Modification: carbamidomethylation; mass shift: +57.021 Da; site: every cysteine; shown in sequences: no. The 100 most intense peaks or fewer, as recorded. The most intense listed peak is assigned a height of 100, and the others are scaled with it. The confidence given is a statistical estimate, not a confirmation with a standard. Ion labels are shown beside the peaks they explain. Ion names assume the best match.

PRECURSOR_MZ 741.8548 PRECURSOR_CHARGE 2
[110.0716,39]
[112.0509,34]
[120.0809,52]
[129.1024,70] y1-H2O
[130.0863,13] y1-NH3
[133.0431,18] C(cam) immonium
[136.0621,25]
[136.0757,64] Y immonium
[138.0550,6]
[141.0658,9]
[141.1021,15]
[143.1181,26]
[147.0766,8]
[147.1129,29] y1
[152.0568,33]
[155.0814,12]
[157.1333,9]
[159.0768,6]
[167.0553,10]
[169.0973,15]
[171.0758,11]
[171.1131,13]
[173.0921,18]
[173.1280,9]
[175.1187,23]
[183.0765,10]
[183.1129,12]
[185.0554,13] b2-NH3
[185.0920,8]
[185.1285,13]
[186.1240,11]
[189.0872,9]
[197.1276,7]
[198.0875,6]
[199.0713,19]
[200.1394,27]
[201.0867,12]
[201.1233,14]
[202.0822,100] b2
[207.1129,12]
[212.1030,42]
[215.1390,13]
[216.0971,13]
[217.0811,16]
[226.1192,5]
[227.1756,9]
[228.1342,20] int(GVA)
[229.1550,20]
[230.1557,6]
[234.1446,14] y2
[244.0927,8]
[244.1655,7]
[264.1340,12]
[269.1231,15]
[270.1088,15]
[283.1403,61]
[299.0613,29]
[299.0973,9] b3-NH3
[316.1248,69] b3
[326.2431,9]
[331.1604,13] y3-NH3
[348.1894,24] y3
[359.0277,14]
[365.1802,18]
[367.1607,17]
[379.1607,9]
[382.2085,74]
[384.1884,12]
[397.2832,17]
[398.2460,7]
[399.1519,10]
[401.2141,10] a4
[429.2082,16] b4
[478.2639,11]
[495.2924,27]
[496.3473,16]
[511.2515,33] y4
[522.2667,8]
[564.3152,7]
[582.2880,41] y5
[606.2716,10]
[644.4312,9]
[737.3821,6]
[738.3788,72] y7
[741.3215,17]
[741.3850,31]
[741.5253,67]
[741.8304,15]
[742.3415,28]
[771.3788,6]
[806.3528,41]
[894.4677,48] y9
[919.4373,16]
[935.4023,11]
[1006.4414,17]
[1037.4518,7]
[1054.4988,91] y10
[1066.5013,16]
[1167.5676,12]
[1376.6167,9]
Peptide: SNNICGVGVAYNSK
Match probability: 99%
Modified residues: only the fixed ones
Precursor error: +1.2 ppm
Intensity explained: 36%
Backbone bonds with an ion: 10 of 13
Order not fixed by the main ion series: S1-N2, G6-V7, G8-V9

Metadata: This sample is of Mus musculus origin. Sample details: strain: NOD; material: pancreatic islets. The proteins were cleaved with trypsin. Spectra from timsTOF. Where isotope peaks gave a fragment's charge, it was converted to its singly charged m/z.